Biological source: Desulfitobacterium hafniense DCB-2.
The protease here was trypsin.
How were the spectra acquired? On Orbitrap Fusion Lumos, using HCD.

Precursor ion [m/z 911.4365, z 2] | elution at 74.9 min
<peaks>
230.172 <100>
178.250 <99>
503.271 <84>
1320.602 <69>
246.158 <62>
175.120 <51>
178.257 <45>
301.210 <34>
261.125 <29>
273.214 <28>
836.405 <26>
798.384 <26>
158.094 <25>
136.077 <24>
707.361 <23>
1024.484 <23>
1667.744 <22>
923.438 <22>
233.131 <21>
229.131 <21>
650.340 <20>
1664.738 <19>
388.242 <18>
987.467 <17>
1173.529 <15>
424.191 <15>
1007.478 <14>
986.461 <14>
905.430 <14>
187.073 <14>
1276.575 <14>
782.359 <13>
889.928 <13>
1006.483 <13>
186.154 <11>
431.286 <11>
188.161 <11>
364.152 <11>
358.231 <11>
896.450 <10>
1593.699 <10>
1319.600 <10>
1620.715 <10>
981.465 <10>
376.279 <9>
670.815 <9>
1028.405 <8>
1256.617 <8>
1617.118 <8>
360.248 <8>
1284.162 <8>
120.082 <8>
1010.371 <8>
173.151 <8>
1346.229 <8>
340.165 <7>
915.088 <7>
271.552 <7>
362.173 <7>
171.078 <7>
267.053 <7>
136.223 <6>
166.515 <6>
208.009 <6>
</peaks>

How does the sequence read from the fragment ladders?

The precursor at m/z 911.4365 with charge 2+ has a neutral mass of 1820.858 Da.

We read the y series from the C-terminus, starting from water plus a proton (19.018):
y1 175.120: +156.102 = R
y2 246.158: +71.038 = A
y? 798.384: +552.226 = residues left unassigned
y? 986.461: +188.077 = perhaps G + M, or S + T (order unknown)
y? 1319.600: +333.139 = perhaps F + W (order unknown)
Interval from the last y ion to the full peptide (MH+): 502.27 = perhaps C(+57.02) + L/I, or S + W, after taking off the terminal +229.16 (order unknown)

b ions, from the N-terminus, starting at a proton (1.007):
b1 301.210: +300.203 = A with the terminal +229.16
b2 388.242: +87.032 = S
b3 503.271: +115.029 = D
b4 650.340: +147.069 = F
b5 707.361: +57.021 = G
b6 836.405: +129.044 = E
b7 923.438: +87.033 = S
b8 1024.484: +101.046 = T

Combined: [TMT6plex]-ASDFGEST{552.226}AR. These steps give only the mass of each gap.

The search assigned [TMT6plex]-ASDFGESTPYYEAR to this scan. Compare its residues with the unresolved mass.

- PYYE: calculated 552.222, observed 552.226
Peptide mass: 1820.842 Da (calculated).

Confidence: confident
Peak labels: cleaved tag (230.172); b3+ (503.271); y2+ (246.158); y1+ (175.120); b1+ (301.210); internal PY (261.125); a1+ (273.214); b6+ (836.405); y6+ (798.384); y1-NH3+ (158.094); Y immonium (136.077); b5+ (707.361); b8+ (1024.484); b7+ (923.438); internal PY-CO (233.131); y2-NH3+ (229.131); b4+ (650.340); b2+ (388.242); y8+ iso1 (987.467); internal PYY (424.191); b8-H2O+ iso1 (1007.478); y8+ (986.461); b7-H2O+ (905.430); internal GE (187.073); b8-H2O+ (1006.483); internal YEA (364.152); y11+ (1319.600); a2+ (360.248); F immonium (120.082); internal TPY (362.173)